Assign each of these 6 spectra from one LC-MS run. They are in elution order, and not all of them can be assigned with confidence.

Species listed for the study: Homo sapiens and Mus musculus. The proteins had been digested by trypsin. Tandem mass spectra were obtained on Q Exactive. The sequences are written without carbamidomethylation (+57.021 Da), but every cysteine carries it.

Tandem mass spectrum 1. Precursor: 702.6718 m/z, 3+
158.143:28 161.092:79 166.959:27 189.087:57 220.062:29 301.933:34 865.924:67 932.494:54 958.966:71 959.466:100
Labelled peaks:
y9	932.494
y16++	865.924
y18++	958.966
b2	189.087
a2	161.092
y18++ iso1	959.466
Assignment: TSGETTQTHTEPTGDSKSIK isolated at M+1 (confidence 60%)
Measured neutral mass: 2104.994 Da (M+1 peak)

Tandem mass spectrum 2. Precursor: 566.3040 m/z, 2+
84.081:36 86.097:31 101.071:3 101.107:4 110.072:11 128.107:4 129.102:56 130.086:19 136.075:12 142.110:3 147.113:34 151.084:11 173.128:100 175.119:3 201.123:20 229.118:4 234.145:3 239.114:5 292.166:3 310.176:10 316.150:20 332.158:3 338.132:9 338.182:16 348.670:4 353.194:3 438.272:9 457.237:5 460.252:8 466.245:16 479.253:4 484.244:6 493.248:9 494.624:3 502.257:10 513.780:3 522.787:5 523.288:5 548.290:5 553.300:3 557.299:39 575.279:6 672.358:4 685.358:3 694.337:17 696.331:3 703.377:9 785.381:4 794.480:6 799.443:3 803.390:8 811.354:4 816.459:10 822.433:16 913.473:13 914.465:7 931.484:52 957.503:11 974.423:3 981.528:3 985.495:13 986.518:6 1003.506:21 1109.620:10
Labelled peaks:
y1	147.113
y2	310.176
y3	438.272
y4	575.279
y5	703.377
y6	816.459
y7	931.484
y7++	466.245
y8++	522.787
b2	201.123
b3	316.150
b6	694.337
b7	822.433
b8	985.495
b8++	493.248
y1-H2O	129.102
y1-NH3	130.086
y2-H2O	292.166
y5-H2O	685.358
y7-H2O	913.473
y7-NH3	914.465
y7-H2O++	457.237
y8-H2O++	513.780
b8-H2O++	484.244
a2	173.128
a8	957.503
precursor-H2O++	557.299
int ID	229.118
immonium K-NH3	84.081
immonium L/I	86.097
immonium K	101.107
immonium Y	136.075
y8++ iso1	523.288
Assignment: SIDLKDKYK with a sodium ion in place of a proton (+21.982 Da) (unlocalised) (confidence 90%)
Measured neutral mass: 1130.593 Da

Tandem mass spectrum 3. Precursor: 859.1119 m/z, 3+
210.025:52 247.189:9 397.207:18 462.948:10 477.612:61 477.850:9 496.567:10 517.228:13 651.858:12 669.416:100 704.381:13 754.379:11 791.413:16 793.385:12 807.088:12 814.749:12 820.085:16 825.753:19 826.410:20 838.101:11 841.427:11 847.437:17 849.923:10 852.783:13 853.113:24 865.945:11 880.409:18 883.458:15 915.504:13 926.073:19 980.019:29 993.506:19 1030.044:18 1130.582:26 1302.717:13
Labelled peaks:
y3	397.207
y7	793.385
y8	880.409
y9	993.506
y12	1302.717
y12++	651.858
b8	883.458
b14++	791.413
precursor-H2O+++	852.783
precursor-NH3+++	853.113
Assignment: VVADRVQDKTCPVIISSTAHYSK isolated at M+1 (confidence 85%)
Theoretical neutral mass: 2573.3272 Da
Matched intensity: 23%
From protein: Threonine synthase-like 1 (THNSL1, Q8IYQ7)
Measured neutral mass: 2574.314 Da (M+1 peak)

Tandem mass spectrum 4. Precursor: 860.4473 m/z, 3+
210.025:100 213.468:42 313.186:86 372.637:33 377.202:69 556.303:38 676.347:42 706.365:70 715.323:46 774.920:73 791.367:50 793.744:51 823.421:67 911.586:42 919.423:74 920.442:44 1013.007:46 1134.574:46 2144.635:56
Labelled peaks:
y3	377.202
y6	676.347
y7	791.367
y8	919.423
y18++	1013.007
b3	313.186
Assignment: LAQLEEAKQASIQHIQN(+0.98)AIDTEK (confidence 90%)
Theoretical neutral mass: 2578.3239 Da
Matched intensity: 34%
From protein: ATP synthase peripheral stalk subunit b, mitochondrial (ATP5PB, P24539)
Measured neutral mass: 2578.320 Da

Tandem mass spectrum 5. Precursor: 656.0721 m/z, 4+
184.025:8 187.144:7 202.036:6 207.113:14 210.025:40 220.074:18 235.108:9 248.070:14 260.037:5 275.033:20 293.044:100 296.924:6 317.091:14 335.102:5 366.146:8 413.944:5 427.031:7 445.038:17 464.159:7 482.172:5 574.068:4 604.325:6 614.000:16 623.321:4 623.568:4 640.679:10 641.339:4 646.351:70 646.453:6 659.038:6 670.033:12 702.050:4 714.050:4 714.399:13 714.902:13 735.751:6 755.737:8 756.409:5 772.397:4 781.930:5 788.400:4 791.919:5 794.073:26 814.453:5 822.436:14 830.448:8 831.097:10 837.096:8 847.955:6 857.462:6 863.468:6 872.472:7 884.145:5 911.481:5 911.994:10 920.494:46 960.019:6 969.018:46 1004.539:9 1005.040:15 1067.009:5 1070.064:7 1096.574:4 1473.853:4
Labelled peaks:
y12++	714.399
y14++	822.436
y16++	920.494
y16+++	614.000
y17++	969.018
y17+++	646.351
y18++	1004.539
y18+++	670.033
y19++	1070.064
b2	248.070
b3	335.102
b4	482.172
y16-H2O++	911.481
y17-H2O++	960.019
b3-H2O	317.091
b4-H2O	464.159
a2	220.074
int SF-CO	207.113
int SF	235.108
int SFM	366.146
y12++ iso1	714.902
y18++ iso1	1005.040
Assignment: CSSFMAPPVTDLGELRRRPGDMK isolated at M+1 (confidence 35%)
Measured neutral mass: 2620.259 Da (M+1 peak)

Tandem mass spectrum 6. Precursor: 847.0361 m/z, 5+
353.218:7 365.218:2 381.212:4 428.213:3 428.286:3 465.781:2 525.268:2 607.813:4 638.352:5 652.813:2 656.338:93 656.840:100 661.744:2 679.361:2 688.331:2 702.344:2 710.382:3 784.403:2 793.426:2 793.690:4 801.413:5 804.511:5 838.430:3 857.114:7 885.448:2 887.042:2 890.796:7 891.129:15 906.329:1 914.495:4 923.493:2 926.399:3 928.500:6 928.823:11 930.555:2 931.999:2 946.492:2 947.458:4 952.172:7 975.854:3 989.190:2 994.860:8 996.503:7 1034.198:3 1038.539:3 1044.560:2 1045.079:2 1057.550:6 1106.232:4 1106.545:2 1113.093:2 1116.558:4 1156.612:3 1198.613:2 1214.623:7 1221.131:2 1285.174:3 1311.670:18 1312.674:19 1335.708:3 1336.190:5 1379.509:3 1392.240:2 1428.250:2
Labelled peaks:
y6	804.511
y15++	923.493
y17++	1044.560
y18++	1113.093
y19++	1156.612
y20++	1221.131
y22++	1285.174
y22+++	857.114
y23++	1335.708
y23+++	890.796
y24++	1392.240
y24+++	928.500
y25+++	952.172
y26+++	975.854
y27+++	994.860
y28+++	1038.539
b4	428.213
b5	525.268
b6	638.352
b7	801.413
b8	914.495
b10	1116.558
y23+++ iso1	891.129
Assignment: VVDNPIYLSDMGAALTGAESHELQDVLEETNIPKRLYK isolated at M+2 (confidence 90%)
Theoretical neutral mass: 4228.1362 Da
Matched intensity: 22%
From protein: Lon protease homolog, mitochondrial (LONP1, P36776)
Measured neutral mass: 4230.144 Da (M+2 peak)